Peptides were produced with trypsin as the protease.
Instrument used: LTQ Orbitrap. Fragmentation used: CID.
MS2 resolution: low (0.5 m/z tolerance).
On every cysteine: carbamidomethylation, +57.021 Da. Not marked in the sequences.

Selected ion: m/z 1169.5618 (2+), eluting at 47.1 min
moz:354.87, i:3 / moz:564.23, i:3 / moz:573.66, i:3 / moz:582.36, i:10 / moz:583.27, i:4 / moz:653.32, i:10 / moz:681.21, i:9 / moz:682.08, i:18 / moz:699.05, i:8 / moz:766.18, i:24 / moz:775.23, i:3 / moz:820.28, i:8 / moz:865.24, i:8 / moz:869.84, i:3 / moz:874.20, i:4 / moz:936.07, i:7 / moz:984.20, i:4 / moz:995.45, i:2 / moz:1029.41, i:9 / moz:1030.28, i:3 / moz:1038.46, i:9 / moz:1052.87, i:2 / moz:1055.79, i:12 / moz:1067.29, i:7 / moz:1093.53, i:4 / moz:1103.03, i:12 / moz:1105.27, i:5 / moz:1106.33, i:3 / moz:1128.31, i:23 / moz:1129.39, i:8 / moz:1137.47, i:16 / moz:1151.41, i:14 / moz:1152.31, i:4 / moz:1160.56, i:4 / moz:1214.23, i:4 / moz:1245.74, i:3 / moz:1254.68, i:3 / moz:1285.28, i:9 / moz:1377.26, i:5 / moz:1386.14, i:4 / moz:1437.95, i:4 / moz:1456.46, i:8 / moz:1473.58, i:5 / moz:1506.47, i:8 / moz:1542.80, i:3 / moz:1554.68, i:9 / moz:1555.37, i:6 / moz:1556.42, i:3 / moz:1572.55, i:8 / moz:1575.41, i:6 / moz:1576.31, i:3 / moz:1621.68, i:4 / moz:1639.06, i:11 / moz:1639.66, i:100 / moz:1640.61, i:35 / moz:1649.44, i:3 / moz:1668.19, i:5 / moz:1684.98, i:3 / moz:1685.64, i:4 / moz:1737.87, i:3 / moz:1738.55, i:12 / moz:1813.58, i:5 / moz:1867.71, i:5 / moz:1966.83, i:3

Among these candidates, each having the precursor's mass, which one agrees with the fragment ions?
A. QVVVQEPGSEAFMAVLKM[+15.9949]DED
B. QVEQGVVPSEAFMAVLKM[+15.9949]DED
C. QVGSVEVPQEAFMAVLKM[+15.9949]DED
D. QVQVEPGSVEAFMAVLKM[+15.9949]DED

Candidate C.

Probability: 99%
Identified fragments: [(653.32, "y5"), (766.18, "y6"), (865.24, "y7"), (936.07, "y8"), (1067.29, "y9"), (1214.23, "y10"), (1285.28, "y11"), (1639.66, "y14"), (820.28, "y14^2"), (1738.55, "y15"), (869.84, "y15^2"), (1867.71, "y16"), (1966.83, "y17"), (1055.79, "y19^2"), (1105.27, "y20^2"), (699.05, "b7"), (1473.58, "b14"), (1572.55, "b15"), (1685.64, "b16"), (1038.46, "b19^2"), (1103.03, "b20^2"), (1621.68, "y14-H2O"), (354.87, "b4-NH3"), (582.36, "b6-H2O"), (681.21, "b7-H2O"), (682.08, "b7-NH3"), (1456.46, "b14-NH3"), (1554.68, "b15-H2O"), (1029.41, "b19-H2O^2"), (1160.56, "precursor-H2O^2"), (1640.61, "y14 isotope")]